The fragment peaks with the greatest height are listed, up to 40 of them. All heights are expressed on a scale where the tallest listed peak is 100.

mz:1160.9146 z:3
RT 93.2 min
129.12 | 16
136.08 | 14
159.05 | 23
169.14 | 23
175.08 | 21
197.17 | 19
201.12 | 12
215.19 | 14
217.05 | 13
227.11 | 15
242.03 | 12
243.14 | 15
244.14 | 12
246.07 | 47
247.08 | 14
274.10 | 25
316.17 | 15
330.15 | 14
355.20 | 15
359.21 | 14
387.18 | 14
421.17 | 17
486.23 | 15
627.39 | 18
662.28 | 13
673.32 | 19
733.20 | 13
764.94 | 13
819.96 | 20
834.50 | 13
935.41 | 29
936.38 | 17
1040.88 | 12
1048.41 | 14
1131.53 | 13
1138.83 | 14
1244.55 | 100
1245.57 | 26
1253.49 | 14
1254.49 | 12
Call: LEWGPDFQQHETGLIAADEVPVLTTSSAELAR
Assignment confidence: fairly confident, 90%
Not ruled out: -
Formula: C154H238N40O52; Explained intensity: 49%; Bonds covered: 10 of 31; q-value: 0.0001; Observed mass: 3479.722 Da
Ion assignments: 1244.55 y12, 246.07 y2, 935.41 y9, 1245.57 y12 isotope, 159.05 imm. W, 175.08 y1, 819.96 b14^2, 936.38 y9 isotope, 243.14 b2, 486.23 b4, 359.21 y3, 215.19 a2 or b3^2, 733.20 y7, 834.50 y8

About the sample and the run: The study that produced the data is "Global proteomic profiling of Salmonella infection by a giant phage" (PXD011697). The material is from Salmonella phage SPN3US. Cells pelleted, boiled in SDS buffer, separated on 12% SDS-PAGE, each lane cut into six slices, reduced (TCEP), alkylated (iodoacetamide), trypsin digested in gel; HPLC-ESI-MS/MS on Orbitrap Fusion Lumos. Digested with trypsin. MS instrument: Orbitrap Fusion Lumos. MS2 resolution: low (0.5 m/z tolerance).